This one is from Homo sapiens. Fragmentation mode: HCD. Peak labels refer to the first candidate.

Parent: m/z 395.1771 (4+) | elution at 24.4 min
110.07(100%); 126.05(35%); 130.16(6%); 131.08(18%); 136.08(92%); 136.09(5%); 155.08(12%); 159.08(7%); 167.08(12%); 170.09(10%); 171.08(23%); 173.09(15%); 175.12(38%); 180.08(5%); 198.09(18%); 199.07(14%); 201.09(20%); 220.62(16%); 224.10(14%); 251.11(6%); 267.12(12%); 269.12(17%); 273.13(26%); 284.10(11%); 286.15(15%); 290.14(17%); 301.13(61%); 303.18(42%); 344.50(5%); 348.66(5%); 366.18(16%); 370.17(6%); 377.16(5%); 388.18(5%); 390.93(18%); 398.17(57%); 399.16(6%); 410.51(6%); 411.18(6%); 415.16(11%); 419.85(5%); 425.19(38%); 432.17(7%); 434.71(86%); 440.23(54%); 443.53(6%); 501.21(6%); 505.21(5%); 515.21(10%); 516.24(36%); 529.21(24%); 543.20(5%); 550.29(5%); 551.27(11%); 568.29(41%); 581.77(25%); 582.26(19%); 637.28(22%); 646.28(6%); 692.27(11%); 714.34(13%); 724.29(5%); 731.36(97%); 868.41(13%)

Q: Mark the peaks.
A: 175.12 = y1 +R; 303.18 = y2 +Q; 440.23 = y3 +H; 220.62 = y3^2; 568.29 = y4 +Q; 731.36 = y5 +Y; 366.18 = y5^2; 868.41 = y6 +H; 434.71 = y6^2; 290.14 = y6^3; 516.24 = y7^2 +Y; 344.50 = y7^3; 388.18 = y8^3 +M; 646.28 = y9^2 +E; 286.15 = y2-NH3; 550.29 = y4-H2O; 551.27 = y4-NH3; 714.34 = y5-NH3; 637.28 = y9-H2O^2; 198.09 = b2-H2O; 199.07 = b2-NH3; 269.12 = b3-H2O; 398.17 = b4-H2O; 529.21 = b5-H2O; 692.27 = b6-H2O; 415.16 = b7-H2O^2; 131.08 = SA-CO internal; 159.08 = SA internal; 173.09 = AE-CO internal; 201.09 = AE internal; 273.13 = YH-CO internal; 301.13 = YH internal; 432.17 = MYH internal; 110.07 = immonium H; 136.08 = immonium Y

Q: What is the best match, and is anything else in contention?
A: {"QSAEMYHYQHQR": 0.99}